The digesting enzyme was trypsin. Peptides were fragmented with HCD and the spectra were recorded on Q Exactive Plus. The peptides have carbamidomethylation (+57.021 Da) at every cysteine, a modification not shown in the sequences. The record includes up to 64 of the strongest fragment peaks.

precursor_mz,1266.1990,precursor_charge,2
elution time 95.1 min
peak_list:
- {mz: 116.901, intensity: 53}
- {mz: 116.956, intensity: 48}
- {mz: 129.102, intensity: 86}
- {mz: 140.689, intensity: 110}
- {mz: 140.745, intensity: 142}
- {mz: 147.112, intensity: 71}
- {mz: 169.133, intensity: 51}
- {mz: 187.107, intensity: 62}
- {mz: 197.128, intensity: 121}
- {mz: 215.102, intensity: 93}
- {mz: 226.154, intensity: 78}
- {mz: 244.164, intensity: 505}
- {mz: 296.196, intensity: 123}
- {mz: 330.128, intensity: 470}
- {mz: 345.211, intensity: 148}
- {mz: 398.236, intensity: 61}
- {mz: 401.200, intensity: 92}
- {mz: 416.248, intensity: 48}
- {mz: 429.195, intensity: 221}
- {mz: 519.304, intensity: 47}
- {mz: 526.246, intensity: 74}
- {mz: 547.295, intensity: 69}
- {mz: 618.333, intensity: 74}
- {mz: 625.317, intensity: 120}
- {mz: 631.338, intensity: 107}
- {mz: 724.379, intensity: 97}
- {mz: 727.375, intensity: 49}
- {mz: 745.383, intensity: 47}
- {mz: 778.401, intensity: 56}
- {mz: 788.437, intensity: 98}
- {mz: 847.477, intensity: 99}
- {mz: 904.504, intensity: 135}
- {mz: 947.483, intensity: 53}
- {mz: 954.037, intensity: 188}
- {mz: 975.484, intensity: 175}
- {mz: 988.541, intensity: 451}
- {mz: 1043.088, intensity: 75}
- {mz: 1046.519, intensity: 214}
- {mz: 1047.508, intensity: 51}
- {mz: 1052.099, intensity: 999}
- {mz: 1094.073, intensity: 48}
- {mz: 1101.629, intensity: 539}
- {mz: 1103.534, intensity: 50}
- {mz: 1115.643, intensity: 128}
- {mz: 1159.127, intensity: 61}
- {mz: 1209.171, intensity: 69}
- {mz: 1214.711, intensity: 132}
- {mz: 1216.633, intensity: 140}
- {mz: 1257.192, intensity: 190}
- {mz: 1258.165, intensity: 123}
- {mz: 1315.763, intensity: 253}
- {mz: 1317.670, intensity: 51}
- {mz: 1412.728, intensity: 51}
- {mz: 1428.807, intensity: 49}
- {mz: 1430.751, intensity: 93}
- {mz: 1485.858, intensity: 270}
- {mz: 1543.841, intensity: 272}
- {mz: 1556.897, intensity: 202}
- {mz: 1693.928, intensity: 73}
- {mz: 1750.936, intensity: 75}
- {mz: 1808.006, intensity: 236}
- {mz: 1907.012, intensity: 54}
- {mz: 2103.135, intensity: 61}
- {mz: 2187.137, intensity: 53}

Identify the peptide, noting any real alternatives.
DVDVPVVGGHAGITILPLFSQATPK
Assignment confidence: 0.99

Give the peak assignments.
129.10: y1-18 | 147.11: y1 | 169.13: internal VP-28 | 187.11: a2 | 197.13: internal VP | 215.10: b2 | 226.15: y2-18 | 244.16: y2 | 296.20: internal VPV | 330.13: b3 | 345.21: y3 | 398.24: y4-18 | 401.20: a4 | 416.25: y4 | 429.20: b4 | 526.25: b5 | 547.30: internal PVVGGH | 625.32: b6 | 631.34: y6 | 724.38: b7 | 778.40: y7 | 847.48: y16(2+) | 904.50: y18(2+) | 947.48: a10 | 954.04: y19(2+) | 975.48: b10 | 988.54: y9 | 1043.09: y21-18(2+) | 1046.52: b11 | 1052.10: y21(2+) | 1101.63: y10 | 1103.53: b12 | 1214.71: y11 | 1216.63: b13 | 1257.19: parent-18(2+) | 1315.76: y12 | 1317.67: b14 | 1412.73: b15-18 | 1430.75: b15 | 1485.86: y14 | 1543.84: b16 | 1556.90: y15 | 1808.01: y18

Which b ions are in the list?
b2, b3, b4, b5, b6, b7, b10, b11, b12, b13, b14, b15 and b16.

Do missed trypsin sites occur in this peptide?
No.

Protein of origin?
Malate dehydrogenase (AXG93_4905s1040, A0A176VHL4), residues 201 to 225.